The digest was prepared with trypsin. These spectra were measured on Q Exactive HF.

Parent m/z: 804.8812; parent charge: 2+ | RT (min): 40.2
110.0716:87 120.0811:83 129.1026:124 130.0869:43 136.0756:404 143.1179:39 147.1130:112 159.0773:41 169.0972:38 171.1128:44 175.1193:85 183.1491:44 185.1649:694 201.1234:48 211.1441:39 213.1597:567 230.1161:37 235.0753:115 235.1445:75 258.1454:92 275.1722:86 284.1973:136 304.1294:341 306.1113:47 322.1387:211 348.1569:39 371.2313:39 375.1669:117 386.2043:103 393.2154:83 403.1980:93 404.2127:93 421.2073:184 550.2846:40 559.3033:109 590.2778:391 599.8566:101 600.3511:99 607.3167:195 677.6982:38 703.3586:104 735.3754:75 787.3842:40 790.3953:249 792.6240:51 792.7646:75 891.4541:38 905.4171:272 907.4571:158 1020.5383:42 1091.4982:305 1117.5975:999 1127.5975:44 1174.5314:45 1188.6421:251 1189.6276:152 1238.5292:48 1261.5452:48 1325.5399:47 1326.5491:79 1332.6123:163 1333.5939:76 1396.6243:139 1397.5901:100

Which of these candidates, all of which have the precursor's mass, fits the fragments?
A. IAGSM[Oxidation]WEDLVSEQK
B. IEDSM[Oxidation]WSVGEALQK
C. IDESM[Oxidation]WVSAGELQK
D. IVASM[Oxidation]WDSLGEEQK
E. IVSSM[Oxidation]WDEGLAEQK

It's D: IVASM[Oxidation]WDSLGEEQK.

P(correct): 0.99
Annotated peaks:
147.11,y1
275.17,y2
404.21,y3
590.28,y5
703.36,y6
790.40,y7
905.42,y8
1091.50,y9
1238.53,y10
1396.62,y12
213.16,b2
284.20,b3
371.23,b4
129.10,y1-H2O
130.09,y1-NH3
258.15,y2-NH3
386.20,y3-H2O
1174.53,y10-CH4SO
1332.61,y12-CH4SO
185.16,a2
306.11,int(ASM[Oxidation])
Likely co-fragmented peptide: ASYVAPLTAQPATYR, charge 2, m/z 804.92; its peaks: b2 159.08, y1 175.12, b3 322.14, b4 421.21, y5 607.32, y6 735.38, y8 907.46, y10 1117.60, y11 1188.64